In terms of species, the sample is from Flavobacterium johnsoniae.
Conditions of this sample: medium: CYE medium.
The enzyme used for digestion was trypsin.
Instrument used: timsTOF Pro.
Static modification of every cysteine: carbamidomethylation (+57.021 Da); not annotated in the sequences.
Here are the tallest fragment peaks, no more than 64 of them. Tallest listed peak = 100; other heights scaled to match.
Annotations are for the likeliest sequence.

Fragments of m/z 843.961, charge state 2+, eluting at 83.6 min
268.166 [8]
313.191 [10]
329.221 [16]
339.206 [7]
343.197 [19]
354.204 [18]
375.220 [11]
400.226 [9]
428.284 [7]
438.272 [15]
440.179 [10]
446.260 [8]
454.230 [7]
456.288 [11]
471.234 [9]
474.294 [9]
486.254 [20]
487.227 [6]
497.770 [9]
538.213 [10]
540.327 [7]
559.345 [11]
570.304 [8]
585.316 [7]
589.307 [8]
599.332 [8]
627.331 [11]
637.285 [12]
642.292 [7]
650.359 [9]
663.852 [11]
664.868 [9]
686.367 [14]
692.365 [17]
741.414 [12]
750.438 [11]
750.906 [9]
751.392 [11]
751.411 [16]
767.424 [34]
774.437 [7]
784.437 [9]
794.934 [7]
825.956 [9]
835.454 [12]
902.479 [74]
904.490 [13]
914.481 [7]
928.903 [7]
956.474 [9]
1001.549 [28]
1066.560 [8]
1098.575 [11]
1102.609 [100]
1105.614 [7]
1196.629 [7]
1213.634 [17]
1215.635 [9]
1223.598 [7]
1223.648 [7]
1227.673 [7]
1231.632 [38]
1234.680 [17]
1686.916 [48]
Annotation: 375.220 -> y3 +DLK, 446.260 -> y4 +A, 559.345 -> y5 +I, 902.479 -> y8 +EDV, 1001.549 -> y9 +V, 1102.609 -> y10 +T, 1231.632 -> y11 +E, 750.906 -> y14^2 +VGL, 343.197 -> b4, 456.288 -> b5 +L, 585.316 -> b6 +E, 686.367 -> b7 +T, 914.481 -> b9 +VE, 1213.634 -> y11-H2O, 663.852 -> y12-H2O^2, 692.365 -> y13-H2O^2, 268.166 -> b3-H2O, 438.272 -> b5-H2O, 767.424 -> b8-H2O, 1223.648 -> b12-H2O, 428.284 -> a5, 835.454 -> parent-NH3^2, 1686.916 -> parent, 751.411 -> y14^2+i
Candidate sequences:
#1 VSVGLETVEDVIADLK (0.99)
Formula: C74H127N17O27
Calculated monoisotopic mass: 1685.9087 Da
Cleavages seen: 10 of 15
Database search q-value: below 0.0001
Stretches of unproven order: V1-S2, V3-G4, D10-V11, D14-K16